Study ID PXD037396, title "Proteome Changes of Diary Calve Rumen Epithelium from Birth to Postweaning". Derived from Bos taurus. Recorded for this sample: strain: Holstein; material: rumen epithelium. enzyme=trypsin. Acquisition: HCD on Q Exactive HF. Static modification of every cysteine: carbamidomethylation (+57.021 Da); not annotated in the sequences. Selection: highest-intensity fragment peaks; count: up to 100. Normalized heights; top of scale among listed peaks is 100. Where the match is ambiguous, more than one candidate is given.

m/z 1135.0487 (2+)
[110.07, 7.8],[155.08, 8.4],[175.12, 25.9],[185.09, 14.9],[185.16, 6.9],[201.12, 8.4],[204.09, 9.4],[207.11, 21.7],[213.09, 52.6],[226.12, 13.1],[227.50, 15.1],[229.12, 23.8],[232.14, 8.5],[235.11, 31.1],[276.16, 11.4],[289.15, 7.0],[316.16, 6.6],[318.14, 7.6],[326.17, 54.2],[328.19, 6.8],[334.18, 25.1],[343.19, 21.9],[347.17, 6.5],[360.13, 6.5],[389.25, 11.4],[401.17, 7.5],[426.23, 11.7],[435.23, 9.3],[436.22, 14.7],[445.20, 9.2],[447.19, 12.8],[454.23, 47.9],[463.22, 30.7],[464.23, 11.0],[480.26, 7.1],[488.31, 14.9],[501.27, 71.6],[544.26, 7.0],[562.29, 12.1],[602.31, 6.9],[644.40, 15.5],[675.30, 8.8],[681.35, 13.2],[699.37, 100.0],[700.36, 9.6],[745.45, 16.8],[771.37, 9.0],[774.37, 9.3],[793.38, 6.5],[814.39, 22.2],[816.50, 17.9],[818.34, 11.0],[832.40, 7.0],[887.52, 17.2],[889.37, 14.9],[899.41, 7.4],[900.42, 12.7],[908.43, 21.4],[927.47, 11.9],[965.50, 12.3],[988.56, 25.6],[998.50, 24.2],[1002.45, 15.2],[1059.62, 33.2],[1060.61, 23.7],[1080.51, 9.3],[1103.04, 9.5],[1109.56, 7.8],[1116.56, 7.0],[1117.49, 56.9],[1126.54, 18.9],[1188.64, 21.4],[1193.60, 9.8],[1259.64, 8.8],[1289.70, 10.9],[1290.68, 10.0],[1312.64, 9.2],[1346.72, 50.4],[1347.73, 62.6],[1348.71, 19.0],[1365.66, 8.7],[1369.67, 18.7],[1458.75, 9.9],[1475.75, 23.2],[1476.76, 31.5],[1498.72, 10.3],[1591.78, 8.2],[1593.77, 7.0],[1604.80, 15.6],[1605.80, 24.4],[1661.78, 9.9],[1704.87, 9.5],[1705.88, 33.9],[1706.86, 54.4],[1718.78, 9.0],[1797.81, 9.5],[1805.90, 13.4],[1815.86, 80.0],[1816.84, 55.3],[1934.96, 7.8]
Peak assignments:
m/z 501.27: y4
m/z 602.31: y5 +T
m/z 699.37: y6 +P
m/z 814.39: y7 +D
m/z 927.47: y8 +L
m/z 1312.64: y11 +WQA
m/z 1369.67: y12 +G
m/z 1498.72: y13 +E
m/z 1661.78: y14 +Y
m/z 1718.78: y15 +G
m/z 1815.86: y16 +P
m/z 908.43: y16^2
m/z 213.09: b2 +PD
m/z 326.17: b3 +L
m/z 454.23: b4 +Q
m/z 771.37: b7 +PGY
m/z 900.42: b8 +E
m/z 681.35: y6-H2O
m/z 1109.56: y10-NH3
m/z 436.22: b4-H2O
m/z 185.09: a2
m/z 318.14: PGY internal
m/z 447.19: PGYE internal
ID: PDLQPGYEGWQALDPTPQEK (99%)
PTMs: none
Monoisotopic mass: 2268.0699 Da
Precursor error: +5.7 ppm
Matched intensity: 32%
Backbone bonds with an ion: 13 of 19
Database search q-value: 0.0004
Taxon: Bos taurus
Precursor neutral mass: 2268.083 Da
Residues whose order the peaks leave open: P1-D2, W10-A12, P17-K20